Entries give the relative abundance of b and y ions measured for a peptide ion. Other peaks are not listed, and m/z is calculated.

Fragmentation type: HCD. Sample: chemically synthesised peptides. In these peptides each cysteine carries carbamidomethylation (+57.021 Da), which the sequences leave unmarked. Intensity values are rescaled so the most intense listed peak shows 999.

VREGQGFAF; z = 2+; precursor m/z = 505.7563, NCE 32
166.086	999	y1
237.123	419	y2
256.177	51	b2
285.653	11	b5++
314.164	35	b6++
384.192	4	y3
385.219	15	b3
387.698	21	b7++
423.217	12	b8++
442.241	20	b4
570.299	122	b5
627.321	544	b6
774.389	693	b7
845.426	465	b8
911.437	13	y8

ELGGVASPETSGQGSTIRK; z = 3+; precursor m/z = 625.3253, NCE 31
147.113	28	y1
243.134	85	b2
300.155	12	b3
303.214	40	y2
331.203	8	y6++
357.177	26	b4
416.298	11	y3
423.743	6	y8++
456.245	17	b5
467.259	18	y9++
517.346	23	y4
517.783	71	y10++
582.304	28	y11++
614.314	7	b7
630.831	999	y12++
661.399	135	y6
674.347	528	y13++
709.865	567	y14++
711.367	23	b8
759.400	61	y15++
787.910	62	y16++
789.458	41	y7
816.421	334	y17++
846.479	107	y8
872.963	14	y18++
933.511	129	y9
1034.559	141	y10
1163.601	49	y11
1260.654	206	y12
1347.686	45	y13
1418.723	9	y14

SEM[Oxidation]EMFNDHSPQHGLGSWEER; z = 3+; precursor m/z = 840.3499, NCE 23
175.119	119	y1
217.082	89	b2
304.162	290	y2
364.117	107	b3
493.160	168	b4
535.754	131	y9++
648.310	310	y11++
691.826	411	y12++
760.355	277	y13++
763.337	176	y6
793.804	350	b13++
817.869	179	y14++
874.890	611	y15++
878.856	327	b15++
933.442	404	y8
948.425	999	y16++
1013.945	502	y17++
1078.466	396	y18++
1108.444	483	b19++
1151.984	175	y19++

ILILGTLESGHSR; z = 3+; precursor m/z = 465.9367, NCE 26
175.119	70	y1
227.175	737	b2
340.259	127	b3
393.199	58	y7++
443.723	85	y8++
456.231	35	y4
472.233	572	y9++
528.775	639	y10++
543.263	158	y5
585.317	999	y11++
641.859	247	y12++
672.306	144	y6
785.390	79	y7
886.438	40	y8
943.459	211	y9
1056.543	27	y10

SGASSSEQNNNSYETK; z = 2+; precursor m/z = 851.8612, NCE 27
145.061	204	b2
147.113	350	y1
216.098	500	b3
248.160	714	y2
303.130	158	b4
377.203	606	y3
540.266	613	y4
627.298	490	y5
734.295	112	b8
741.341	187	y6
744.316	296	y13++
855.384	619	y7
969.427	999	y8
1097.486	604	y9
1226.528	622	y10
1313.560	826	y11
1400.592	519	y12
1487.625	126	y13

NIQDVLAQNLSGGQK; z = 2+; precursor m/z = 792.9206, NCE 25
147.113	49	y1
228.134	228	b2
275.171	19	y2
332.193	45	y3
356.193	178	b3
389.214	155	y4
471.220	340	b4
476.246	229	y5
570.288	413	b5
589.330	101	y6
679.357	362	y13++
683.372	211	b6
703.373	293	y7
735.899	29	y14++
754.409	114	b7
831.432	422	y8
882.468	53	b8
902.469	972	y9
996.511	35	b9
1015.553	999	y10
1109.595	67	b10
1114.621	186	y11
1196.627	27	b11
1229.648	394	y12
1357.707	248	y13

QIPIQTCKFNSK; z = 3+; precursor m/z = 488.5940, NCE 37
147.113	999	y1
234.145	257	y2
242.150	268	b2
339.203	326	b3
348.188	242	y3
442.718	86	y7++
495.256	423	y4
506.748	98	y8++
563.290	352	y9++
611.816	240	y10++
623.351	250	y5
783.382	232	y6
884.429	333	y7
1012.488	308	y8

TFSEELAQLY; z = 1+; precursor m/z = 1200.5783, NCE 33
182.081	428	y1
249.123	809	b2
295.165	252	y2
336.155	471	b3
423.224	50	y3
465.198	586	b4
594.241	999	b5
707.325	597	b6
778.362	427	b7
906.420	152	b8
1019.504	101	b9

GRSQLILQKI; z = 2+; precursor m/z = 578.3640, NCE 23
132.102	15	y1
214.130	16	b2
260.197	340	y2
328.198	37	b6++
384.740	82	b7++
388.255	77	y3
429.220	17	b4
448.769	59	b8++
501.340	137	y4
512.817	146	b9++
542.305	81	b5
614.424	20	y5
655.389	434	b6
768.473	471	b7
896.531	999	b8
942.598	24	y8
1024.626	29	b9

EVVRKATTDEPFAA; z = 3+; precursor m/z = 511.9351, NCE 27
161.092	582	y2
229.118	83	b2
405.213	27	y4
443.261	29	b8++
500.775	158	b9++
565.296	610	b10++
613.822	614	b11++
687.357	999	b12++
722.875	387	b13++
1129.585	44	b10

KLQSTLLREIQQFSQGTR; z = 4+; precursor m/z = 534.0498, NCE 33
175.119	108	y1
242.186	33	b2
274.643	47	y5++
276.167	37	y2
279.666	9	b5++
333.188	433	y3
336.208	6	b6++
348.177	27	y6++
357.217	4	b9+++
370.245	34	b3
392.750	5	b7++
412.206	7	y7++
437.598	23	b11+++
457.277	17	b4
461.247	422	y4
470.801	30	b8++
480.284	12	b12+++
535.322	234	b9++
548.279	999	y5
558.318	98	b14+++
558.325	98	b5
591.864	458	b10++
620.011	10	b16+++
655.893	599	b11++
671.409	45	b6
695.347	233	y6
719.922	396	b12++
731.892	19	y12++
793.457	32	b13++
823.406	51	y7
836.973	10	b14++
1182.720	17	b10
1310.779	6	b11

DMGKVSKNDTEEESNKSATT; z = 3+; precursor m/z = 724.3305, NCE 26
120.066	683	y1
221.113	832	y2
247.075	223	b2
292.150	31	y3
304.096	88	b3
379.182	48	y4
430.718	43	b8++
432.191	191	b4
483.722	52	y9++
488.232	478	b9++
507.277	145	y5
531.260	293	b5
538.756	180	b10++
548.244	47	y10++
598.768	57	y11++
603.277	587	b11++
618.292	99	b6
667.798	598	b12++
708.352	659	y7
713.302	75	y13++
732.320	760	b13++
746.387	87	b7
775.836	158	b14++
777.350	99	y14++
820.866	432	y15++
832.857	236	b15++
837.395	439	y8
870.400	759	y16++
896.905	271	b16++
934.448	72	y17++
940.421	255	b17++
962.958	383	y18++
966.437	394	y9
975.456	128	b9
975.939	999	b18++
1026.463	820	b19++
1076.504	65	b10
1095.480	155	y10
1196.528	86	y11
1205.547	48	b11

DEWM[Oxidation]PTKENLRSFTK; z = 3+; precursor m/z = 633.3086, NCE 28
147.113	76	y1
245.077	119	b2
248.160	27	y2
431.156	173	b3
433.248	27	y7++
482.261	8	y4
497.769	13	y8++
561.817	45	y9++
578.192	97	b4
638.362	14	y5
660.867	999	y11++
708.832	4	b11++
734.385	269	y12++
751.446	6	y6
825.883	21	b13++
827.424	167	y13++
865.489	15	y7
876.406	65	b14++
994.532	16	y8
1122.627	7	y9
1320.727	12	y11

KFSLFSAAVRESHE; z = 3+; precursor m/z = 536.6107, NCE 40
148.060	328	y1
276.171	199	b2
285.119	328	y2
363.203	46	b3
372.151	176	y3
378.685	13	y6++
414.204	41	y7++
449.723	97	y8++
476.287	49	b4
493.239	281	y9++
501.194	64	y4
554.319	11	b10++
566.773	389	y10++
618.840	16	b11++
623.315	78	y11++
657.295	170	y5
662.356	42	b12++
666.831	123	y12++
710.387	17	b6
740.365	55	y13++
756.363	209	y6
781.424	23	b7
827.401	414	y7
852.461	16	b8
898.438	439	y8
985.470	999	y9
1132.538	555	y10
1245.622	44	y11